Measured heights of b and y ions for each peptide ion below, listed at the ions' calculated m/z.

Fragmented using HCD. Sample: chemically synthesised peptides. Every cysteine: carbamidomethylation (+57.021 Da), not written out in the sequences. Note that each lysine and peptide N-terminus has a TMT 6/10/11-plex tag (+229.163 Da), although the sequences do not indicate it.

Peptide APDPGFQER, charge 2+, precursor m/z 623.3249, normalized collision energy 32
175.119=7 (y1)
301.207=19 (b1)
513.287=77 (b3)
667.361=4 (b5)
733.363=100 (y6)
814.430=3 (b6)
942.488=2 (b7)
945.442=9 (y8)
1071.531=2 (b8)

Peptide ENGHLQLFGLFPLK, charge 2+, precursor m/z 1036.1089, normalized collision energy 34
359.213=8 (b1)
376.276=39 (y1)
473.256=9 (b2)
489.360=3 (y2)
511.285=5 (b7^2)
530.277=10 (b3)
584.819=2 (b8^2)
586.413=100 (y3)
613.330=14 (b9^2)
667.336=35 (b4)
669.872=6 (b10^2)
733.481=36 (y4)
743.406=3 (b11^2)
771.474=2 (y11^2)
780.420=27 (b5)
846.565=7 (y5)
857.006=3 (y13^2)
903.586=26 (y6)
908.479=32 (b6)
1021.563=24 (b7)
1050.655=22 (y7)
1163.739=12 (y8)
1168.631=19 (b8)
1225.653=10 (b9)
1291.798=11 (y9)
1338.737=18 (b10)
1404.882=8 (y10)
1485.805=18 (b11)
1541.941=1 (y11)
1695.942=2 (b13)

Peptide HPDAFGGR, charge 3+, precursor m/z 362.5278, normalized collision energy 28
175.119=20 (y1)
184.118=14 (b1^2)
218.619=2 (y4^2)
232.140=4 (y2)
232.645=2 (b2^2)
289.162=49 (y3)
290.158=80 (b3^2)
325.677=9 (b4^2)
360.177=12 (y7^2)
367.229=100 (b1)
436.230=41 (y4)
507.267=68 (y5)
579.309=12 (b3)
622.294=62 (y6)
650.346=6 (b4)
719.347=6 (y7)

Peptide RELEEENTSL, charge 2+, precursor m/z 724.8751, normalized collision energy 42
132.102=32 (y1)
219.134=46 (y2)
320.182=2 (y3)
386.271=20 (b1)
443.745=68 (b5^2)
508.267=90 (b6^2)
515.314=12 (b2)
565.288=100 (b7^2)
615.812=9 (b8^2)
659.328=5 (b9^2)
757.441=19 (b4)
886.483=21 (b5)
1015.526=24 (b6)
1129.569=19 (b7)
1230.616=1 (b8)

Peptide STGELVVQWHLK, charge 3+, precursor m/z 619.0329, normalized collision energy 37
313.713=29 (y3^2)
317.202=3 (b1)
376.276=54 (y1)
406.753=7 (y4^2)
418.250=2 (b2)
470.782=2 (y5^2)
475.271=3 (b3)
489.360=87 (y2)
520.316=4 (y6^2)
604.314=56 (b4)
626.419=70 (y3)
683.869=4 (b10^2)
717.398=100 (b5)
740.411=1 (b11^2)
812.498=36 (y4)
816.466=91 (b6)
915.535=42 (b7)
940.557=13 (y5)
1039.625=8 (y6)
1043.593=40 (b8)
1138.693=2 (y7)
1229.673=6 (b9)

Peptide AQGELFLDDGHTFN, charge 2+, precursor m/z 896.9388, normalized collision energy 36
133.061=8 (y1)
280.129=7 (y2)
301.207=58 (b1)
381.177=5 (y3)
429.266=46 (b2)
486.287=18 (b3)
518.236=11 (y4)
575.257=7 (y5)
615.330=100 (b4)
690.284=4 (y6)
706.854=21 (b11^2)
728.414=89 (b5)
757.378=17 (b12^2)
805.311=2 (y7)
830.912=2 (b13^2)
875.482=63 (b6)
918.395=1 (y8)
988.567=22 (b7)
1103.593=27 (b8)
1218.620=26 (b9)
1275.642=35 (b10)

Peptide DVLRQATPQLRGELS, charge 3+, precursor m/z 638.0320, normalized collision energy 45
106.050=7 (y1)
219.134=11 (y2)
345.197=80 (b1)
357.229=33 (b4^2)
421.258=11 (b5^2)
444.266=100 (b2)
456.777=15 (b6^2)
507.301=41 (b7^2)
555.827=5 (b8^2)
557.350=51 (b3)
561.299=7 (y5)
619.856=52 (b9^2)
674.383=10 (y6)
676.398=13 (b10^2)
713.451=11 (b4)
784.449=14 (y14^2)
802.442=10 (y7)
847.481=2 (b13^2)
899.495=43 (y8)
1000.542=6 (y9)
1013.594=4 (b7)
1071.579=8 (y10)
1199.638=6 (y11)